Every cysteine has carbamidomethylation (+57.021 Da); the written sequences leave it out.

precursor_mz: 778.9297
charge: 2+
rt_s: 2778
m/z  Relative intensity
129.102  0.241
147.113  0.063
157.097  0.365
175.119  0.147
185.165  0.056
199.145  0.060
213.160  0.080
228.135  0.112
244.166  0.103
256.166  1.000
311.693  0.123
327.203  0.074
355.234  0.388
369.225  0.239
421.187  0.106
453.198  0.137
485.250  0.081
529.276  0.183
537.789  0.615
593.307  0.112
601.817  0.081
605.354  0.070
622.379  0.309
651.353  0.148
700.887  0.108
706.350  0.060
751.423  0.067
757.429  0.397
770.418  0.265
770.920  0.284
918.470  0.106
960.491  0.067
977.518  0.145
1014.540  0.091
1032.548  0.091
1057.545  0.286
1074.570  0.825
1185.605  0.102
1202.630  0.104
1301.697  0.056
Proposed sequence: (+43.01)-IVVQPPEEPRPPR
Reliability: 99%
Next best: none close
Modifications: carbamylation on the N-terminus; Calculated mass: 1555.8471 Da; Mass error: -1.4 ppm; Matched intensity: 84%; Protein: Carabin (TBC1D10C, Q8IV04); Protein positions: 394-406; Measured neutral mass: 1555.845 Da; Order not fixed by the main ion series: P6-E7, P9-R10
Identified fragments: 129.102 = a1, 157.097 = b1, 175.119 = y1, 199.145 = VV internal, 228.135 = VQ internal, 256.166 = b2, 327.203 = VVQ internal, 355.234 = b3, 369.225 = y3, 453.198 = PPEE internal, 529.276 = y9-NH3++, 537.789 = y9++, 593.307 = y10-NH3++, 601.817 = y10++, 605.354 = y5-NH3, 622.379 = y5, 651.353 = y11++, 700.887 = y12++, 706.350 = PPEEPR internal, 751.423 = y6, 770.418 = precursor-NH3++, 770.920 = precursor-NH3++ isotope, 960.491 = y8-NH3, 977.518 = y8, 1057.545 = y9-NH3, 1074.570 = y9, 1185.605 = y10-NH3, 1202.630 = y10, 1301.697 = y11

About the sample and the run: The sample is from Homo sapiens. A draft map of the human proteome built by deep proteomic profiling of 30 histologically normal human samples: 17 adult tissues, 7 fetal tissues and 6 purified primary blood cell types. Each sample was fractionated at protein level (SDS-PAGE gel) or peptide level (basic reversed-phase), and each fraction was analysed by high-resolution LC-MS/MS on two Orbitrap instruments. Conditions of this sample: clinical group: histologically normal; time: adult; material: CD4+ T cells; extract: basic reversed-phase peptide fractionation; method: basic reversed-phase fractionation, LTQ Orbitrap Elite; fraction: 02. Proteolysis: trypsin. Tandem mass spectra were obtained by HCD.